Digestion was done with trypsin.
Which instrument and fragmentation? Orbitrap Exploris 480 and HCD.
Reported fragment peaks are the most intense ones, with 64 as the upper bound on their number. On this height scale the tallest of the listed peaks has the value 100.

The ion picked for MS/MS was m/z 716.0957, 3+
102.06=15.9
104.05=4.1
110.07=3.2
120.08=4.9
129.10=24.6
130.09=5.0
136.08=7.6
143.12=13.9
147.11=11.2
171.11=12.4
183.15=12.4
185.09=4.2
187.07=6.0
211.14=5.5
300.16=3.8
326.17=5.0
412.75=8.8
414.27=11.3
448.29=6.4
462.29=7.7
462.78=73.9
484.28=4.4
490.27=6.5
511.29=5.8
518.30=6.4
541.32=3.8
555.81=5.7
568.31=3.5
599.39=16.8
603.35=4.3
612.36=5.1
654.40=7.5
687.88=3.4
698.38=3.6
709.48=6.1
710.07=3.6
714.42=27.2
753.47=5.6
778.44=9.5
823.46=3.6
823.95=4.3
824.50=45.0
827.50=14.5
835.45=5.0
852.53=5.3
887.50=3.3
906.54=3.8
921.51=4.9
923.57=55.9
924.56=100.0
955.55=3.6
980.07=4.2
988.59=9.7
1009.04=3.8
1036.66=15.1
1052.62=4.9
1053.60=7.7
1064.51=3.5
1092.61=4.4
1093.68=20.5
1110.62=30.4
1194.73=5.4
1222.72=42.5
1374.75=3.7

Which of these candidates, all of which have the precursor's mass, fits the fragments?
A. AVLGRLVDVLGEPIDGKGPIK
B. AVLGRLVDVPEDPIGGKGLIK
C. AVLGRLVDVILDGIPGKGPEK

A. Matched fragment ions of the b and y series: 21 for A, 10 for B and 12 for C.

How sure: very high, 99%
Interpreted peaks: {"y1": 147.11, "y4": 414.27, "y6": 599.39, "y7": 714.42, "y8": 827.50, "y9": 924.56, "y9++": 462.78, "y10": 1053.60, "y11": 1110.62, "y11++": 555.81, "y12++": 612.36, "y19++": 988.59, "b2": 171.11, "b7": 709.48, "b8": 824.50, "b8++": 412.75, "b9": 923.57, "b9++": 462.29, "b10": 1036.66, "b11": 1093.68, "b12": 1222.72, "y1-H2O": 129.10, "y1-NH3": 130.09, "y10-H2O++": 518.30, "y11-H2O": 1092.61, "y19-NH3++": 980.07, "b9-NH3": 906.54, "b12-NH3++": 603.35, "a2": 143.12, "a12": 1194.73, "internal PI-CO": 183.15, "internal GE": 187.07, "internal PI": 211.14, "internal LGE": 300.16, "internal PID": 326.17, "internal PIDGK": 511.29, "internal PIDGKG": 568.31, "imm. E": 102.06}